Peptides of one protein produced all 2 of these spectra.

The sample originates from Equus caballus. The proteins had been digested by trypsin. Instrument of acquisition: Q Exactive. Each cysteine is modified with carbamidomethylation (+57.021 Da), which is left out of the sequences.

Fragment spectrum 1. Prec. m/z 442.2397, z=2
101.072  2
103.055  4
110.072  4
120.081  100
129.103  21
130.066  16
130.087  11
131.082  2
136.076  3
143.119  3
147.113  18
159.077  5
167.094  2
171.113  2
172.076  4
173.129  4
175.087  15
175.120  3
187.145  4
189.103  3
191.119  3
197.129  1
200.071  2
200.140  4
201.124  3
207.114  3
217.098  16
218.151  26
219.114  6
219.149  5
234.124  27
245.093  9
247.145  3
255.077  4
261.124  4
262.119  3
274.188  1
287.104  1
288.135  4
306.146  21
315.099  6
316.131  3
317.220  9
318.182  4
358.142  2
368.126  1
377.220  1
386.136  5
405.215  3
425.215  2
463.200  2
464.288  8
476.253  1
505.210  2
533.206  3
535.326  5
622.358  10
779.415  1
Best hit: NFSAFVAK
How sure: 99%
Other candidates: none close
Annotated peaks:
101.072  2 ?
103.055  4 ?
110.072  4 ?
120.081  100 imm F
129.103  21 y1-H2O
130.066  16 ?
130.087  11 y1-NH3
131.082  2 internal SA-CO
136.076  3 ?
143.119  3 internal VA-CO
147.113  18 y1
159.077  5 internal SA
167.094  2 ?
171.113  2 internal VA
172.076  4 ?
173.129  4 ?
175.087  15 ?
175.120  3 ?
187.145  4 ?
189.103  3 ?
191.119  3 internal AF-CO
197.129  1 ?
200.071  2 ?
200.140  4 y2-H2O
201.124  3 y2-NH3
207.114  3 ?
217.098  16 ?
218.151  26 y2
219.114  6 internal AF
219.149  5 internal FV-CO
234.124  27 a2
245.093  9 b2-NH3
247.145  3 internal FV
255.077  4 ?
261.124  4 ?
262.119  3 b2
274.188  1 ?
287.104  1 ?
288.135  4 internal FSA-H2O
306.146  21 internal FSA
315.099  6 ?
316.131  3 ?
317.220  9 y3
318.182  4 internal AFV
358.142  2 ?
368.126  1 ?
377.220  1 ?
386.136  5 ?
405.215  3 internal SAFV
425.215  2 ?
463.200  2 ?
464.288  8 y4
476.253  1 ?
505.210  2 ?
533.206  3 ?
535.326  5 y5
622.358  10 y6
779.415  1 ?

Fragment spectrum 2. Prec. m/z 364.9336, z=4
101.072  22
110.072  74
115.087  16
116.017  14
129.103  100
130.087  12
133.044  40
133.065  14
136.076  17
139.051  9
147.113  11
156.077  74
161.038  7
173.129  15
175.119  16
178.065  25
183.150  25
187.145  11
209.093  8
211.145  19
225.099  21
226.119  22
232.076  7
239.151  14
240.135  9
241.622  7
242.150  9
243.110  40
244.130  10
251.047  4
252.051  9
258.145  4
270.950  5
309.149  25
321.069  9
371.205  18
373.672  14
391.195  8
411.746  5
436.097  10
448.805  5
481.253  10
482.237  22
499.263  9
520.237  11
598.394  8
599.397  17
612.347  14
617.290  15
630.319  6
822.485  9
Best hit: ACCDKPLLQKSH
How sure: 99%
Other candidates: none close
Annotated peaks:
101.072  22 imm Q
110.072  74 imm H
115.087  16 ?
116.017  14 ?
129.103  100 ?
130.087  12 ?
133.044  40 imm C(cam)
133.065  14 ?
136.076  17 ?
139.051  9 ?
147.113  11 ?
156.077  74 y1
161.038  7 ?
173.129  15 ?
175.119  16 ?
178.065  25 ?
183.150  25 ?
187.145  11 ?
209.093  8 ?
211.145  19 ?
225.099  21 y2-H2O
226.119  22 ?
232.076  7 b2
239.151  14 ?
240.135  9 ?
241.622  7 y4-NH3^2+
242.150  9 ?
243.110  40 y2
244.130  10 ?
251.047  4 ?
252.051  9 ?
258.145  4 ?
270.950  5 ?
309.149  25 ?
321.069  9 ?
371.205  18 y3
373.672  14 ?
391.195  8 ?
411.746  5 y7^2+
436.097  10 internal CCD
448.805  5 ?
481.253  10 y4-H2O
482.237  22 y4-NH3
499.263  9 y4
520.237  11 ?
598.394  8 ?
599.397  17 ?
612.347  14 y5
617.290  15 ?
630.319  6 ?
822.485  9 y7

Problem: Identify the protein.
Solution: Albumin (ALB, P35747).

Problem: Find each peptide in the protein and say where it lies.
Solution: ACCDKPLLQKSH (300-311), NFSAFVAK (573-580).

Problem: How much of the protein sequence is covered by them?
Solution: They cover 20 of 607 residues (3%).